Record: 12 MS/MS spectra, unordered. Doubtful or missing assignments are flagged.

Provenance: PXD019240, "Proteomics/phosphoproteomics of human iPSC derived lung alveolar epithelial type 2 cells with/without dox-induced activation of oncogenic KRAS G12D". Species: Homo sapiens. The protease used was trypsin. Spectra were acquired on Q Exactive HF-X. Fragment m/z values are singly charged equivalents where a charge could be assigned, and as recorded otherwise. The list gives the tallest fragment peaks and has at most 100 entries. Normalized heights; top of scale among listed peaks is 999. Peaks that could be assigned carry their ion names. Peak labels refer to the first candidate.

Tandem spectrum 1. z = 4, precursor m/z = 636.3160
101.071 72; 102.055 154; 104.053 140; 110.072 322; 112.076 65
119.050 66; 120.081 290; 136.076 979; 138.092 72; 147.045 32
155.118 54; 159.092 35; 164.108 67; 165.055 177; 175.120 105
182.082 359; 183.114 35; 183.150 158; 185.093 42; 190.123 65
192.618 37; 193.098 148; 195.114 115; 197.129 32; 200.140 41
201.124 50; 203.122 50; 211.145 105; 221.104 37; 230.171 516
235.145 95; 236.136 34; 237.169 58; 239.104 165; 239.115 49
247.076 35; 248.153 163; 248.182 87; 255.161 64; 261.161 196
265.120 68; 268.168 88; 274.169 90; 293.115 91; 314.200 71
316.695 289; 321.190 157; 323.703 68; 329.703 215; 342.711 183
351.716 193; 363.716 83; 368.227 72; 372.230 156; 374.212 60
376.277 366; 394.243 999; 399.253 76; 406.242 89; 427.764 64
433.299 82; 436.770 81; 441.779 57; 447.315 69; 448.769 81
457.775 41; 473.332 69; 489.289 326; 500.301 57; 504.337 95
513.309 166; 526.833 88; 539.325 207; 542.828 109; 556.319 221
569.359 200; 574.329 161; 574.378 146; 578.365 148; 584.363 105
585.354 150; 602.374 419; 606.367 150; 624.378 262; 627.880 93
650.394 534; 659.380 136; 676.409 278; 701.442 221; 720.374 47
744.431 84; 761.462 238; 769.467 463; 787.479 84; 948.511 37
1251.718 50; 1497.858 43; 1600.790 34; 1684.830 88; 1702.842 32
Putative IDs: no reliable match

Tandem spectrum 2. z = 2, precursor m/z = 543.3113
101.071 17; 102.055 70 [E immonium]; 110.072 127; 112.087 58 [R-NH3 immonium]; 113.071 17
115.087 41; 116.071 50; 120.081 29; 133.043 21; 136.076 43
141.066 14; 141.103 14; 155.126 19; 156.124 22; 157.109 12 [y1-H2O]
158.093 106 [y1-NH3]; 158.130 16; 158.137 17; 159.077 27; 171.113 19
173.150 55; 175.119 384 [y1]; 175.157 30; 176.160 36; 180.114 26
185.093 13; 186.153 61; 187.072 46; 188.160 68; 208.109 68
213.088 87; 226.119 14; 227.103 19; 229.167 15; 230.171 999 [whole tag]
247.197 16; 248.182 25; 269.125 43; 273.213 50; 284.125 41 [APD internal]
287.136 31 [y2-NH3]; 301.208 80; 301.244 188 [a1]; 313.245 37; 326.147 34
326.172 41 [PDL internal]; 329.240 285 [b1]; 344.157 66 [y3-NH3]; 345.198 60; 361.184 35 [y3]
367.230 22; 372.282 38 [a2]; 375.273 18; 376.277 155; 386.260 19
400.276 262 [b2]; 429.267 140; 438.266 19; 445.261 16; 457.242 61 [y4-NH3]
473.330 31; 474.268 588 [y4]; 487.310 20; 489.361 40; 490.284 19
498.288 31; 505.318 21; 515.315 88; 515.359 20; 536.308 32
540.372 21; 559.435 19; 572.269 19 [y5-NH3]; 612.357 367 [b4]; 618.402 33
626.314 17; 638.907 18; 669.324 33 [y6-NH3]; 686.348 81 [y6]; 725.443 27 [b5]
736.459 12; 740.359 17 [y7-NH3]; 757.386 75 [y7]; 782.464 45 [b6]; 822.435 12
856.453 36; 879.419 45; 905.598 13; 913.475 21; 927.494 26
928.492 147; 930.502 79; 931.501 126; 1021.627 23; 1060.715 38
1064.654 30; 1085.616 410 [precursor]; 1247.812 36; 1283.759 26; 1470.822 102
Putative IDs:
  [TMT6plex]-VAPDLGER [0.75]

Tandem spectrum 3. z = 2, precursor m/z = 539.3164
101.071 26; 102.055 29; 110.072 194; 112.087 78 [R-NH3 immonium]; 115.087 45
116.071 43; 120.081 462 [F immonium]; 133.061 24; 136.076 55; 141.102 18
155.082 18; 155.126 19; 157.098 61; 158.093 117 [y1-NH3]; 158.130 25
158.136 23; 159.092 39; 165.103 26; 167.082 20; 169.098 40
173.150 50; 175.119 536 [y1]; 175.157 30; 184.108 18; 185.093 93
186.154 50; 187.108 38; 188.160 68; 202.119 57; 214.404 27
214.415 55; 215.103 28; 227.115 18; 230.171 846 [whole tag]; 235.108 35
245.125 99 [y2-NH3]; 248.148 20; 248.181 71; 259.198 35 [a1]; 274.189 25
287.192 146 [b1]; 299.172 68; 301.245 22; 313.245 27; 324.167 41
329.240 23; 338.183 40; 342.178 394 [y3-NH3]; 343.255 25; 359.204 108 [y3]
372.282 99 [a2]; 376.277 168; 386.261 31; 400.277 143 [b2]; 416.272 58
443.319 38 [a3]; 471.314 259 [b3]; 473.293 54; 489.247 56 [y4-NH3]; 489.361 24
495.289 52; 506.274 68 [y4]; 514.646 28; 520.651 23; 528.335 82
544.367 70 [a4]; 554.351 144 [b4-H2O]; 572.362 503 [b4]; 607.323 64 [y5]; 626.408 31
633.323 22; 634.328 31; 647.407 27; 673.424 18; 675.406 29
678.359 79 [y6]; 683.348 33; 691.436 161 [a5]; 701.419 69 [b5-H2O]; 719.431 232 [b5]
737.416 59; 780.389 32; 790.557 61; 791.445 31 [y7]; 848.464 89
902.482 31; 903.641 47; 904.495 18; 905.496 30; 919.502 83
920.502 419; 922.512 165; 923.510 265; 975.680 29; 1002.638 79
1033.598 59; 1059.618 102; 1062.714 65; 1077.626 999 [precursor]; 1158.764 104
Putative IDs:
  [TMT6plex]-GLATFPSR [0.85]
Mods: a TMT 6/10/11-plex tag on the N-terminus; Intensity explained: 59%; Backbone bonds with an ion: 6 of 7; Residues the ladder does not order: P6-S7

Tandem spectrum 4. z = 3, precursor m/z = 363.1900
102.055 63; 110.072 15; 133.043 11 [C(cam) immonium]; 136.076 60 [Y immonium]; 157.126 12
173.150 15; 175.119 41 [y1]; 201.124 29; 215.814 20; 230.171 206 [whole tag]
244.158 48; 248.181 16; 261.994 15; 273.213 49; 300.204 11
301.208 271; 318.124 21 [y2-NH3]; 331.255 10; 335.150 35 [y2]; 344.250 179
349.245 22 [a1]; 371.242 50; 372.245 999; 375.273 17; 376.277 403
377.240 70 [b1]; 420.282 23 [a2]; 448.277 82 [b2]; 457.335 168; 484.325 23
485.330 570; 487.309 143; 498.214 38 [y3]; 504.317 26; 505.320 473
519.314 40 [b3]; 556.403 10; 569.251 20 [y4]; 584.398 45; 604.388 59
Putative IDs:
  [TMT6plex]-FAAAYC[Carbamidomethyl]R [0.85]
Mods: a TMT 6/10/11-plex tag on the N-terminus and carbamidomethylation on C6; Intensity explained: 15%; Backbone bonds with an ion: 6 of 6; Residues the ladder does not order: none

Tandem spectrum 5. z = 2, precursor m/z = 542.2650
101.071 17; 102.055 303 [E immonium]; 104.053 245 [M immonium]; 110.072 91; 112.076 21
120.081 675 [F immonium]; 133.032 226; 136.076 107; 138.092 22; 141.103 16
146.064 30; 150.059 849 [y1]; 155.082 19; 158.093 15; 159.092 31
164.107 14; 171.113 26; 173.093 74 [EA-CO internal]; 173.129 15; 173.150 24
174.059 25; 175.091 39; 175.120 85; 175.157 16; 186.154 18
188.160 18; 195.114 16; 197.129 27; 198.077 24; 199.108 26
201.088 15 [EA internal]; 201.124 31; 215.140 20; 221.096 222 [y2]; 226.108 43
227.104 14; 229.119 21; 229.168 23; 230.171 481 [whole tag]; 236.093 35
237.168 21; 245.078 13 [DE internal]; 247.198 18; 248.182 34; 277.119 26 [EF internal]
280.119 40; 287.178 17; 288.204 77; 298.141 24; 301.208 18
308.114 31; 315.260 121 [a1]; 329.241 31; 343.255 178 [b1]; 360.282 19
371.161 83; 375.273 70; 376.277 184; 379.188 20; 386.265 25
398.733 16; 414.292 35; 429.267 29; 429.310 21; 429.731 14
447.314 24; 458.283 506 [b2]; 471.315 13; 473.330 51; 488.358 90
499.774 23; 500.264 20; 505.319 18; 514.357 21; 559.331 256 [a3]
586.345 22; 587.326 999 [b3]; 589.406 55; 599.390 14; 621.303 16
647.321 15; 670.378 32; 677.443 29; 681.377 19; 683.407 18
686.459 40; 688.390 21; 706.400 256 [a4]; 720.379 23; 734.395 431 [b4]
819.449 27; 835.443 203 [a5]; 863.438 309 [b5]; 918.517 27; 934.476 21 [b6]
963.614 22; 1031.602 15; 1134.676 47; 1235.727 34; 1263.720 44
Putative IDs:
  [TMT6plex]-IDEFEAM [0.55]

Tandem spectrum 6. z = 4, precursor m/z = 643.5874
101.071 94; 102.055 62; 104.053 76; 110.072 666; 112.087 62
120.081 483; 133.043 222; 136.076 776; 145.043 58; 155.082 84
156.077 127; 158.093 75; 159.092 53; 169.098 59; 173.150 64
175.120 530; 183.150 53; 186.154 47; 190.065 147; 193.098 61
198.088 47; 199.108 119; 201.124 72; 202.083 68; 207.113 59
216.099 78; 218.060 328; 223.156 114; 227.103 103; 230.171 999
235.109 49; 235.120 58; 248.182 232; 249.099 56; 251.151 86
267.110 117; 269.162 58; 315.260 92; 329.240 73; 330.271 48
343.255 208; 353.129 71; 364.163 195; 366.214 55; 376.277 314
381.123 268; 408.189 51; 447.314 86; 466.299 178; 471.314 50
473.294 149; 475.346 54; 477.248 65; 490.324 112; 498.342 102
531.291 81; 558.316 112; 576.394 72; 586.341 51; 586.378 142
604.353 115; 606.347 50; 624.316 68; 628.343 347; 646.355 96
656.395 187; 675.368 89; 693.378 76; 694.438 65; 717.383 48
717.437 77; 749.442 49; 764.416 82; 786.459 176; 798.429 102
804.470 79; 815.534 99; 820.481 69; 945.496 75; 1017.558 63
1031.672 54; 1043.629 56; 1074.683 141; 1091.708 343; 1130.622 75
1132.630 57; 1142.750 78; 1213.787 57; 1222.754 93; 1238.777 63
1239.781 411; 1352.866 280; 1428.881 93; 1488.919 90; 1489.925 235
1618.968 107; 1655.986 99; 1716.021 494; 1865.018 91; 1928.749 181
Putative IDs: not identified

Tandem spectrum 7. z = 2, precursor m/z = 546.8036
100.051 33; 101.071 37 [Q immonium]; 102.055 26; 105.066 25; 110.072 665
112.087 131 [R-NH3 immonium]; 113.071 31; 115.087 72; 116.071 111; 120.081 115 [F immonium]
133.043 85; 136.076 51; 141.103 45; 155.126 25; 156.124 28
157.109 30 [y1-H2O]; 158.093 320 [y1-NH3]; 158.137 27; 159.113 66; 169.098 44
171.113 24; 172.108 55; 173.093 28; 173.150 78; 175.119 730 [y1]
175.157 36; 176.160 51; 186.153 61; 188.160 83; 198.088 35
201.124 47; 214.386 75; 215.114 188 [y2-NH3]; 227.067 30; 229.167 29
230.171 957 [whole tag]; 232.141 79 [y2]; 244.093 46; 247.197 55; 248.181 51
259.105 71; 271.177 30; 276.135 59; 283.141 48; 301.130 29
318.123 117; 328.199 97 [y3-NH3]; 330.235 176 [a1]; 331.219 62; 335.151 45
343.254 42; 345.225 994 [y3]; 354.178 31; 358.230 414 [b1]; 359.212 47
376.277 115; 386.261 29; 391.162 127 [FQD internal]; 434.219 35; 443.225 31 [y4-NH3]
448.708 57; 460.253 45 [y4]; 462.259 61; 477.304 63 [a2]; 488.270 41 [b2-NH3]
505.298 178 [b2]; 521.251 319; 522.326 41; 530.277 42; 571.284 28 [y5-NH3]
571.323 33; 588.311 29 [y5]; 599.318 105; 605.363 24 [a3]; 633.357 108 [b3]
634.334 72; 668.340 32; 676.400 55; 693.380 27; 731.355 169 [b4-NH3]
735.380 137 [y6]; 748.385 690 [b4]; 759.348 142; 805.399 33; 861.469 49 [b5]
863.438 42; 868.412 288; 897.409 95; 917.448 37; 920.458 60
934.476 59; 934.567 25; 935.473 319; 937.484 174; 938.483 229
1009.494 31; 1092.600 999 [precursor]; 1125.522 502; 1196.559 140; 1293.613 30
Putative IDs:
  [TMT6plex]-QFQDLGR [0.90]
Mods: a TMT 6/10/11-plex tag on the N-terminus; Intensity explained: 54%; Backbone bonds with an ion: 6 of 6; Residues the ladder does not order: none

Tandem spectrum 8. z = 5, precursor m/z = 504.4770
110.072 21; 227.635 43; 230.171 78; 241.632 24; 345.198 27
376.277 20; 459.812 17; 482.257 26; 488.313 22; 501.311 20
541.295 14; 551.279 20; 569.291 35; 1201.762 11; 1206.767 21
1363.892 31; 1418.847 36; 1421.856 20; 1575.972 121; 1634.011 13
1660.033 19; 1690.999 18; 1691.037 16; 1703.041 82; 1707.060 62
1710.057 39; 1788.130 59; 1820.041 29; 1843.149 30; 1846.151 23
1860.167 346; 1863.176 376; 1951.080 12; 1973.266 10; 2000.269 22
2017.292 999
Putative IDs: unknown

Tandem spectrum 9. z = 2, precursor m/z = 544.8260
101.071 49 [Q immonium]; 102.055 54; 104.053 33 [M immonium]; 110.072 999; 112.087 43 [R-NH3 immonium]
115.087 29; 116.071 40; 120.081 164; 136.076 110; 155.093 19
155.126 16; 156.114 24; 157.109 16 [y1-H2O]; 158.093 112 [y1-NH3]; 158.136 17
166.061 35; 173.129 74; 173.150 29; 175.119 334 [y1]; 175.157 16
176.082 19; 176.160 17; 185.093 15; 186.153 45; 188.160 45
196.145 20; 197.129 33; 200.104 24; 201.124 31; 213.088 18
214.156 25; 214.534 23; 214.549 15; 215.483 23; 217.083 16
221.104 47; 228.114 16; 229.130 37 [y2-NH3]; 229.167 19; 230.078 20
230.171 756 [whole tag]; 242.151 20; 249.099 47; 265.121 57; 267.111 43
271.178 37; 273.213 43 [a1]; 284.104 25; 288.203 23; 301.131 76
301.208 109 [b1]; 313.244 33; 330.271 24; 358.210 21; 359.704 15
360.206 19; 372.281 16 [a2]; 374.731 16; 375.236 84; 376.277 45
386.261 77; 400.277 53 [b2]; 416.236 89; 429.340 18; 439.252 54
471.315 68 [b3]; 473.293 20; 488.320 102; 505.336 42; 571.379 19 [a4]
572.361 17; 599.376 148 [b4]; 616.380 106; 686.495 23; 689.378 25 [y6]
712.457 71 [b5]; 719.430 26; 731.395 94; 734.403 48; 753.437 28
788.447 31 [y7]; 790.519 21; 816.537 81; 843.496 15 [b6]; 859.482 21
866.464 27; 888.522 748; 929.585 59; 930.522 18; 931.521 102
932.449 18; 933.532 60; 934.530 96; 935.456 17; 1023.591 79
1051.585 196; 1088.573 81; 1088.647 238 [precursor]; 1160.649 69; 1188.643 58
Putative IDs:
  [TMT6plex]-AVAQLMAR [0.85]
Mods: a TMT 6/10/11-plex tag on the N-terminus; Intensity explained: 30%; Backbone bonds with an ion: 7 of 7; Residues the ladder does not order: none

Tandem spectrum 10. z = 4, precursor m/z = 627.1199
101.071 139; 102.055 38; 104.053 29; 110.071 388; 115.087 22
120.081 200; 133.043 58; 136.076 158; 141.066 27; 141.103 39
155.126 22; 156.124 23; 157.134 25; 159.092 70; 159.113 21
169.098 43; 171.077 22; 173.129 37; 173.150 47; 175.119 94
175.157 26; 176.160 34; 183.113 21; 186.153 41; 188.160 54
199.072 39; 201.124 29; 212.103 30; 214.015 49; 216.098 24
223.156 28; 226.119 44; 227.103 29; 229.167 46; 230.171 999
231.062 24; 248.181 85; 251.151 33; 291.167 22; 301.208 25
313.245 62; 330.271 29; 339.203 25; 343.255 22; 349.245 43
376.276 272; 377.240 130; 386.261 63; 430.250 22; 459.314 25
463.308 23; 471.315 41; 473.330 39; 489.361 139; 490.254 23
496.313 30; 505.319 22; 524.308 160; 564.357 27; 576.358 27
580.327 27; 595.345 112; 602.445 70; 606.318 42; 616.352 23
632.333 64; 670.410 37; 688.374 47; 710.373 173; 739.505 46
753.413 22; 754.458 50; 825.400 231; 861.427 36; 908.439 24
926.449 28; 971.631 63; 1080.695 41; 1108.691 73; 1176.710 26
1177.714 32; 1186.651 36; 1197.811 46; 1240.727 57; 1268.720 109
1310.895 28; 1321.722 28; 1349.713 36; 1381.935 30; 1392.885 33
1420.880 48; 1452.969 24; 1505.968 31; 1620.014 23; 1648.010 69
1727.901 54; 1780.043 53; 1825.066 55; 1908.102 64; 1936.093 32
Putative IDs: unknown

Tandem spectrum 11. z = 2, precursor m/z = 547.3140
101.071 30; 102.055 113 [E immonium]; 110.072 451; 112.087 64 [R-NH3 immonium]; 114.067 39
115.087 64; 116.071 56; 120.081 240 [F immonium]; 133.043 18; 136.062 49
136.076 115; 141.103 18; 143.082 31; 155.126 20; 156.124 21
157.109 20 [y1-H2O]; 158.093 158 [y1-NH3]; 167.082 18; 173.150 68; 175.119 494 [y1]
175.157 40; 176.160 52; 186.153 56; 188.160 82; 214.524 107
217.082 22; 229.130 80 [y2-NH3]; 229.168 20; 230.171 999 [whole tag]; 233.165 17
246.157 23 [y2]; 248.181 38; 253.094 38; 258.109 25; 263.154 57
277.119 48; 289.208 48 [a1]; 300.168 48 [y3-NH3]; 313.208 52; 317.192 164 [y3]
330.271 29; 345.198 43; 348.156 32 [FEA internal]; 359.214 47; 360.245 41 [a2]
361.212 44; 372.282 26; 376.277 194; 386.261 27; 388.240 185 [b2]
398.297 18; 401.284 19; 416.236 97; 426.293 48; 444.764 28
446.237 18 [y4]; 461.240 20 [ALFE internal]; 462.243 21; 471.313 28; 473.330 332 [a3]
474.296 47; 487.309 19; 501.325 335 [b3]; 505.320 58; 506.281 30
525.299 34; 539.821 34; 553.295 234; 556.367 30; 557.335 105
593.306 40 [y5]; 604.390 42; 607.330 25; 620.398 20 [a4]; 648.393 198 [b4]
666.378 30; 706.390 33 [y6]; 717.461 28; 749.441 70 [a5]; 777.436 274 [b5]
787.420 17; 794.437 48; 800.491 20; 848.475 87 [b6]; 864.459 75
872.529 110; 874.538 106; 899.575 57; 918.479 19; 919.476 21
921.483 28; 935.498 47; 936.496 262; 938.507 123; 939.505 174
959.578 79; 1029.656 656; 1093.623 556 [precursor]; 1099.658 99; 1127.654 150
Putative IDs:
  [TMT6plex]-SALFEAAR [0.85]
Mods: a TMT 6/10/11-plex tag on the N-terminus; Intensity explained: 48%; Backbone bonds with an ion: 6 of 7; Residues the ladder does not order: S1-A2

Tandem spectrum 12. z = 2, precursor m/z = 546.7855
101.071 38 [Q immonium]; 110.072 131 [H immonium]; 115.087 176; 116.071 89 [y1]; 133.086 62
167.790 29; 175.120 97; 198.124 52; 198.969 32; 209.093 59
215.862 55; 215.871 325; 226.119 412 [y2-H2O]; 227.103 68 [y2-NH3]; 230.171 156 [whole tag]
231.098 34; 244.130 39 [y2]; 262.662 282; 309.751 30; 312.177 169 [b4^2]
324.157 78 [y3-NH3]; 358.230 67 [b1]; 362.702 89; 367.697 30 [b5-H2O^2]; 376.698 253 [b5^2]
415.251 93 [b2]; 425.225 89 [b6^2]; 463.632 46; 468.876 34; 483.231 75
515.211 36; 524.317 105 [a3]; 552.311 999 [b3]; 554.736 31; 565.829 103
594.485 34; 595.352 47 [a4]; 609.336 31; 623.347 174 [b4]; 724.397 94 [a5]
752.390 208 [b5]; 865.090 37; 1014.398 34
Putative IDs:
  [TMT6plex]-QGHAEPQP [0.90]
Mods: a TMT 6/10/11-plex tag on the N-terminus; Intensity explained: 65%; Backbone bonds with an ion: 7 of 7; Residues the ladder does not order: none